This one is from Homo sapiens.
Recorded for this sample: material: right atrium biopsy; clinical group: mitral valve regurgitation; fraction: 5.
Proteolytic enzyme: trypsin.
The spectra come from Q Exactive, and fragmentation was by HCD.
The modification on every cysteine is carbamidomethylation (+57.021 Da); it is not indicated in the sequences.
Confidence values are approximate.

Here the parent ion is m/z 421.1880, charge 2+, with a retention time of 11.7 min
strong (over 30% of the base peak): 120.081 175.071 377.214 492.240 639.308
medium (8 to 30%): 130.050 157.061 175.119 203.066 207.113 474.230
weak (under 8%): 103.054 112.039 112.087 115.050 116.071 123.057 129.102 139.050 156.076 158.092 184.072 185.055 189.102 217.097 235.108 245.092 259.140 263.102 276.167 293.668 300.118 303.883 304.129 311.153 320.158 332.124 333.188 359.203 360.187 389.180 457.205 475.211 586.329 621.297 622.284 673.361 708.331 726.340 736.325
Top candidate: DSFDTTR
Certainty: confident, 99%
Modified residues: none | Molecular formula: C34H52N10O15 | Matched intensity: 85% | Backbone bonds with an ion: 6 of 6 | Protein: Alpha-sarcoglycan (SGCA, Q16586) | Location: 111-117 | Protein's organism: Homo sapiens | Measured neutral mass: 840.361 Da | Residues whose order the peaks leave open: none
Fragment annotation:
175.119 → y1
276.167 → y2
377.214 → y3
492.240 → y4
639.308 → y5
320.158 → y5 2+
726.340 → y6
203.066 → b2
158.092 → y1-NH3
259.140 → y2-NH3
359.203 → y3-H2O
360.187 → y3-NH3
474.230 → y4-H2O
475.211 → y4-NH3
621.297 → y5-H2O
622.284 → y5-NH3
311.153 → y5-H2O 2+
708.331 → y6-H2O
185.055 → b2-H2O
332.124 → b3-H2O
175.071 → a2
207.113 → int. SF-CO
217.097 → int. SF-H2O
235.108 → int. SF
263.102 → int. FD
112.087 → immonium R-NH3
120.081 → immonium F